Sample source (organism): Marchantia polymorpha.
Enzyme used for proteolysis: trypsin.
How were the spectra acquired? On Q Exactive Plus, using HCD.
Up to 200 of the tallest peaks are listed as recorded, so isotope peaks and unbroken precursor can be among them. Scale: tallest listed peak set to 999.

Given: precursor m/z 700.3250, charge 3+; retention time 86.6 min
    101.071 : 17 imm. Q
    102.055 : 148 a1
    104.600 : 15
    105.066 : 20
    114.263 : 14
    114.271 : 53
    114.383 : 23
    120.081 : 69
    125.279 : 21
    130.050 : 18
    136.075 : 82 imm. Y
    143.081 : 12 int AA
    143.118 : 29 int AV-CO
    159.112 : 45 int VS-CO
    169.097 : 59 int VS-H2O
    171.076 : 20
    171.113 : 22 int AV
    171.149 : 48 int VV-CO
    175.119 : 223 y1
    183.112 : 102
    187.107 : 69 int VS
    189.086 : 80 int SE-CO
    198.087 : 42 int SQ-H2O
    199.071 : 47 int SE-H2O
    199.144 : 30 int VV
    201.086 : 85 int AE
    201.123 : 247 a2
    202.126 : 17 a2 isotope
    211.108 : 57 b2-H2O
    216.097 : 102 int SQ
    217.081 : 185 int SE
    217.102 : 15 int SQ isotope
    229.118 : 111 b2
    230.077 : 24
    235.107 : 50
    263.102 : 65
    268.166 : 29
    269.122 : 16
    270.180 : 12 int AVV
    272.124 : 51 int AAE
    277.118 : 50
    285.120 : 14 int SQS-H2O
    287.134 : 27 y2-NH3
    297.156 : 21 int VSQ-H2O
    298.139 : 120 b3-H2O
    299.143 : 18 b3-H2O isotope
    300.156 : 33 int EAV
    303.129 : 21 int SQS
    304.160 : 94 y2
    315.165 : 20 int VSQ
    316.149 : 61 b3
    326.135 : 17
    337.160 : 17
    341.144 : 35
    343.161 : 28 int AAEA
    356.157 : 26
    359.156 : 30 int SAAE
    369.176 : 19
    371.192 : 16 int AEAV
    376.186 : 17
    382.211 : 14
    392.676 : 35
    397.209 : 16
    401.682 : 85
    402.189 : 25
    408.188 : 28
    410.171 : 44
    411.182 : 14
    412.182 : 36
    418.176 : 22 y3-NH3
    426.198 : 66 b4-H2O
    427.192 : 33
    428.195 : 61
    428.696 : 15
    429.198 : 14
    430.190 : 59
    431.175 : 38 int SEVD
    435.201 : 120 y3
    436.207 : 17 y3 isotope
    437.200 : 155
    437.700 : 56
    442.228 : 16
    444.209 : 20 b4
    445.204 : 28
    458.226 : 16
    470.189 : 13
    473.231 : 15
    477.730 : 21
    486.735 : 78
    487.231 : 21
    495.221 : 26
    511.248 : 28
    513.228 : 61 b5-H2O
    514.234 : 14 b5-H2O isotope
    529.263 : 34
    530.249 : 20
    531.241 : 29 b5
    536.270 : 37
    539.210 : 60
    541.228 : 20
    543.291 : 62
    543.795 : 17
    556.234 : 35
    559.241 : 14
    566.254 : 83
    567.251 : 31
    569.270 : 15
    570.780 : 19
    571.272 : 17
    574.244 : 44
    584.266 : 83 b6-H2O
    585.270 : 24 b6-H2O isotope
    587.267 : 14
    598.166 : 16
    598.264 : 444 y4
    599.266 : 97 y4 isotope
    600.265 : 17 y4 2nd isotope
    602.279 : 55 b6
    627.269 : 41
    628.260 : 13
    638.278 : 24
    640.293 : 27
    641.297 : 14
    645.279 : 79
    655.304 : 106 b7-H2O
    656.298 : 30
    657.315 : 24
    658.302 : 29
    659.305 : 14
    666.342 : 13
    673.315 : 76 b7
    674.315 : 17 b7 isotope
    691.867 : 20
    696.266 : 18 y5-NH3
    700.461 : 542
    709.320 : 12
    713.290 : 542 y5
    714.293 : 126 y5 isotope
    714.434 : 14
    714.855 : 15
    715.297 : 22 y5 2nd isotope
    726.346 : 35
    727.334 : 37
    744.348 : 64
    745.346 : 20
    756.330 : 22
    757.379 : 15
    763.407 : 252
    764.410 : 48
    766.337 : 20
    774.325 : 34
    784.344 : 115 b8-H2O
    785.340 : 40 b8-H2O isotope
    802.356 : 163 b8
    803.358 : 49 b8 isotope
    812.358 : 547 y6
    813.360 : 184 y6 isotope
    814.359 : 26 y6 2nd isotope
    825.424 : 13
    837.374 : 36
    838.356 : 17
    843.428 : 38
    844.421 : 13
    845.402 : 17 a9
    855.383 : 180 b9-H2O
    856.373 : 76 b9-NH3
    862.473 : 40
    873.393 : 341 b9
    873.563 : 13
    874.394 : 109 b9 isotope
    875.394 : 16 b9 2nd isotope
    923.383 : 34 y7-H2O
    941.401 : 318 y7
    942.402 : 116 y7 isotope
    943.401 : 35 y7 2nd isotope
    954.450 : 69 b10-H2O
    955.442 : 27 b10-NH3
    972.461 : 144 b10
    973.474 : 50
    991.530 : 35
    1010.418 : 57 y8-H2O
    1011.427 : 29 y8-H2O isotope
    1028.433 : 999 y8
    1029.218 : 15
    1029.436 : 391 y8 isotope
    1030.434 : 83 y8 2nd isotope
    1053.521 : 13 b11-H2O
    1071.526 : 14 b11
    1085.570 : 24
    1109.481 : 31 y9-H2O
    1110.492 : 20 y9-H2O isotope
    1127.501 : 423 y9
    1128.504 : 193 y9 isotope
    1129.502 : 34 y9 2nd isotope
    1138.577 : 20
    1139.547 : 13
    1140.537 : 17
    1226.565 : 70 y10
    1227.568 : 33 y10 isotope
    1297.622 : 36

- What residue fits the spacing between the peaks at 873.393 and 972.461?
  The gap comes to 99.068. The residue that fits is valine (V), residue mass 99.068.

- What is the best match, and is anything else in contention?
  EVSQSAAEAVVSEVDYMER (firm)
Probably co-isolated: DFFEVPYSQLR [z=2] - b2 263.102, b3 410.171, b4 539.210, b5 638.278, y6 763.407, y7 862.473